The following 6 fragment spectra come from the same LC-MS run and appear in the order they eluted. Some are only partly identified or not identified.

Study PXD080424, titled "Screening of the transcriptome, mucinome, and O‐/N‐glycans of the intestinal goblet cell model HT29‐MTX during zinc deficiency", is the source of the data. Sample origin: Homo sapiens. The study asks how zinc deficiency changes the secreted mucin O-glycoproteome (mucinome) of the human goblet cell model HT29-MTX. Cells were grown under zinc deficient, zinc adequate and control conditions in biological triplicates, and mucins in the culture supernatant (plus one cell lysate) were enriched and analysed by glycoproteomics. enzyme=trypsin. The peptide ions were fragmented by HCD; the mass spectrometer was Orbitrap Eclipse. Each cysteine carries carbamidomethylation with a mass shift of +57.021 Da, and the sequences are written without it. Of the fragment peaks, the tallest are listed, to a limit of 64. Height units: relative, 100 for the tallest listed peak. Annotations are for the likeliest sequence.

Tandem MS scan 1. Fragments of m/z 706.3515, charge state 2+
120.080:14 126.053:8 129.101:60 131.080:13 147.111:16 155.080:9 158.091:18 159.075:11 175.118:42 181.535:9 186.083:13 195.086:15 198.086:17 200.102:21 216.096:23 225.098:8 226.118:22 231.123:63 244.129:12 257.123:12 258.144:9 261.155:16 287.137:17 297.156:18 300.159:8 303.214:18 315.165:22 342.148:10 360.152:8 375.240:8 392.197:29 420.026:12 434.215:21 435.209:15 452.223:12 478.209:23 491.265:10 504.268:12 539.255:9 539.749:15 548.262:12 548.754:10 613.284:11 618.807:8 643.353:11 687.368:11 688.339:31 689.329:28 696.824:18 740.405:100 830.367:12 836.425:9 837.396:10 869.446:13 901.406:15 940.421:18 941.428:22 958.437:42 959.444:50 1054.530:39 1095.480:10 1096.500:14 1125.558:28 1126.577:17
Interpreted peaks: 175.118 y1+, 303.214 y2+, 643.353 y6+, 740.405 y7+, 869.446 y8+, 1054.530 y10+, 1125.558 y11+, 159.075 b2+, 287.137 b3+, 158.091 y1-NH3+, 618.807 y12-NH3++, 131.080 a2+, 257.123 internal QAG, 297.156 internal GEK-H2O, 315.165 internal GEK
Best hit: SAQAGQEPGPGEKR
Match probability: 99%
Alternative assignments: none close
Mass error: +2.3 ppm
Protein match: Ras-related protein Rab-25 (RAB25, P57735)
Taxon: Homo sapiens
Order taken from the database: S1-A2, G5-Q6, G9-E12

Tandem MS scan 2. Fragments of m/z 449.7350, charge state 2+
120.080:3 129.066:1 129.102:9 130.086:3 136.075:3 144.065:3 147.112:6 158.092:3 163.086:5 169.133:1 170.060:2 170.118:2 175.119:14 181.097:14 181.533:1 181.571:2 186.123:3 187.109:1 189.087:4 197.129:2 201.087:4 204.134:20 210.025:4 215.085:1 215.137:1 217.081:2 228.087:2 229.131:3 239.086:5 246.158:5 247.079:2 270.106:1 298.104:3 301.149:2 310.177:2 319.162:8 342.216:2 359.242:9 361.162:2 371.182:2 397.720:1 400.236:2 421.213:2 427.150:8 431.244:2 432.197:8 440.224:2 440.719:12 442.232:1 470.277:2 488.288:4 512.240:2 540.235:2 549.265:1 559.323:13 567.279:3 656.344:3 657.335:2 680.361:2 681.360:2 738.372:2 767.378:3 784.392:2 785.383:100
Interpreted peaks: 175.119 y1+, 246.158 y2+, 359.242 y3+, 488.288 y4+, 559.323 y5+, 785.383 y7+, 540.235 b5+, 158.092 y1-NH3+, 229.131 y2-NH3+, 342.216 y3-NH3+, 470.277 y4-H2O+, 656.344 y6-H2O+, 767.378 y7-H2O+, 197.129 a2+, 512.240 a5+, 201.087 internal AE, 298.104 internal Q[-17.0265]DA, 427.150 internal Q[-17.0265]DAE
Best hit: LQ[-17.0265]DAEIAR
Match probability: 75%
Alternative assignments: none close

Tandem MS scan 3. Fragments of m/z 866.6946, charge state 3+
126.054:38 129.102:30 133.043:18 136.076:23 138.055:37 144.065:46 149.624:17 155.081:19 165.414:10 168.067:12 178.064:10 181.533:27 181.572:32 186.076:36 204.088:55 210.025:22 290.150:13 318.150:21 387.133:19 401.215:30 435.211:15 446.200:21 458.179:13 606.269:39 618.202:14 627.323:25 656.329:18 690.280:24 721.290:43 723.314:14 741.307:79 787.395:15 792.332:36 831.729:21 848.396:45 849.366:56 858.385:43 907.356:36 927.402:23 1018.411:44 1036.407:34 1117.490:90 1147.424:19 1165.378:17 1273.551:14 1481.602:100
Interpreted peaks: 606.269 y5+, 721.290 y6+, 792.332 y7+, 907.356 y8+, 1036.407 y9+, 1481.602 y13+, 741.307 y13++, 401.215 b5+, 858.385 b9+, 1018.411 b10+, 1117.490 b11+, 129.102 y1-H2O+, 1147.424 y10-NH3+, 155.081 internal PG, 387.133 internal PEC, 618.202 internal PECAC, 690.280 internal PGYQED, 133.043 imm C(cam), 136.076 imm Y
Best hit: KSGGAPECACVPGYQEDAN[+0.9840]GNCQK
Match probability: 90%
Alternative assignments: none close
Mass error: +1.5 ppm
Protein match: Mucin-13 (MUC13, Q9H3R2)
Taxon: Homo sapiens
Order taken from the database: K1-A5, P6-A9, P12-Q15, G20-K24

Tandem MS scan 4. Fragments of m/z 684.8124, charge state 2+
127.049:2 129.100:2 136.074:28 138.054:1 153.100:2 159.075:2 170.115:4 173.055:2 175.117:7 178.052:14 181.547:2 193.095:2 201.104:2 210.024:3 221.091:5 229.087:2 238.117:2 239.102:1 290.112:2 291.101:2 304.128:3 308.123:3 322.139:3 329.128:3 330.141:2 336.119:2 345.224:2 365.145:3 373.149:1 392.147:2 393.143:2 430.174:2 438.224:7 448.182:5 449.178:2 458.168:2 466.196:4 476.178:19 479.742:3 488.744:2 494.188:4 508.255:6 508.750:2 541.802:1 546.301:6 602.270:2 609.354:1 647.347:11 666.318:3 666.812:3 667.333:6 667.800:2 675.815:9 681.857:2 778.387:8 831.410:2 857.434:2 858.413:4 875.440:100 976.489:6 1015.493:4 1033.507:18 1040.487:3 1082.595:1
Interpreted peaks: 175.117 y1+, 345.224 y3+, 546.301 y5+, 647.347 y6+, 778.387 y7+, 875.440 y8+, 438.224 y8++, 976.489 y9+, 488.744 y9++, 1033.507 y10+, 173.055 b2+, 336.119 b3+, 393.143 b4+, 494.188 b5+, 857.434 y8-H2O+, 858.413 y8-NH3+, 479.742 y9-H2O++, 1015.493 y10-H2O+, 508.255 y10-H2O++, 508.750 y10-NH3++, 476.178 b5-H2O+, 308.123 a3+, 365.145 a4+, 466.196 a5+, 675.815 precursor-H2O++, 159.075 internal GT, 193.095 internal GY-CO, 221.091 internal GY, 304.128 internal YGT-H2O, 322.139 internal YGT, 136.074 imm Y
Best hit: N[+0.9840]GYGTPMTSNAVR
Match probability: 98%
Alternative assignments: none close
Mass error: -2.7 ppm
Protein match: Junctional adhesion molecule A (F11R, Q9Y624)
Taxon: Homo sapiens
Order taken from the database: N1-G2, S9-N10, A11-V12

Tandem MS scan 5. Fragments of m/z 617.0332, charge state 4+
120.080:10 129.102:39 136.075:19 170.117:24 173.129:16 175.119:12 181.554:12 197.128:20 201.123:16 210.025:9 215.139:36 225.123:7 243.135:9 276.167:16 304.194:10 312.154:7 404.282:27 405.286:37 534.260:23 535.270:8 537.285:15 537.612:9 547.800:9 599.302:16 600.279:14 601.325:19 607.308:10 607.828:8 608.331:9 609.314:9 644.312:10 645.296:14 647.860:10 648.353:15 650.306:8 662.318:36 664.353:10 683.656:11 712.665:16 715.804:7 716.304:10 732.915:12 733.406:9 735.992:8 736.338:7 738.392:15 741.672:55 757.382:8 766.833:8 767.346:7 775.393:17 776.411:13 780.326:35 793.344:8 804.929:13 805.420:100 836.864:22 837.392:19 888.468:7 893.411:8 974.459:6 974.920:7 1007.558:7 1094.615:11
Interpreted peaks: 175.119 y1+, 276.167 y2+, 534.260 y4+, 662.318 y5+, 775.393 y6+, 888.468 y7+, 974.459 y16++, 683.656 y17+++, 712.665 y18+++, 741.672 y19+++, 243.135 b2+, 644.312 y5-H2O+, 645.296 y5-NH3+, 757.382 y6-H2O+, 225.123 b2-H2O+, 312.154 b3-H2O+, 715.804 b13-H2O++, 716.304 b13-NH3++, 780.326 b14-H2O++, 836.864 b15-H2O++, 893.411 b16-H2O++, 215.139 a2+
Best hit: ELSSTEAQLHDAQELLQEETR with a calcium ion in place of two protons (+37.947 Da) (unlocalised)
Match probability: 40%
Alternative assignments: none close

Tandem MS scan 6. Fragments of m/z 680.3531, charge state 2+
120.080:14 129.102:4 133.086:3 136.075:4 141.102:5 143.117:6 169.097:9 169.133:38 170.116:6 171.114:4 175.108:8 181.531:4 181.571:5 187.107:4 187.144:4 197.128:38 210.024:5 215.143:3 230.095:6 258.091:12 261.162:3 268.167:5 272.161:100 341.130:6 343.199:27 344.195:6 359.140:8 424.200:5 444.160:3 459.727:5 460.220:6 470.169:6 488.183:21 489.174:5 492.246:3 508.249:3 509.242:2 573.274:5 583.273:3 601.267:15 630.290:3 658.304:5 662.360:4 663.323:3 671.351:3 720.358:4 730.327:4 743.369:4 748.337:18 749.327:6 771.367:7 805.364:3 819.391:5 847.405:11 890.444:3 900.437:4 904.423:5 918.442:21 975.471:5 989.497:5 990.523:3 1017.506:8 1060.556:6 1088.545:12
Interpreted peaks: 175.108 y2+, 272.161 y3+, 343.199 y4+, 171.114 b2+, 268.167 b3+, 771.367 b7+, 918.442 b8+, 1017.506 b9+, 1088.545 b10+, 900.437 b8-H2O+, 143.117 a2+, 890.444 a8+, 1060.556 a10+, 671.351 precursor-H2O++, 341.130 internal PCT-H2O, 359.140 internal PCT, 488.183 internal PCTE, 601.267 internal PCTEL, 748.337 internal PCTELF, 120.080 imm F
Best hit: GLPCTELFVAPVG
Match probability: 99%
Alternative assignments: none close
Mass error: +0.9 ppm
Protein match: Ladinin-1 (LAD1, O00515)
Taxon: Homo sapiens
Order taken from the database: G1-L2, C4-L7, V12-G13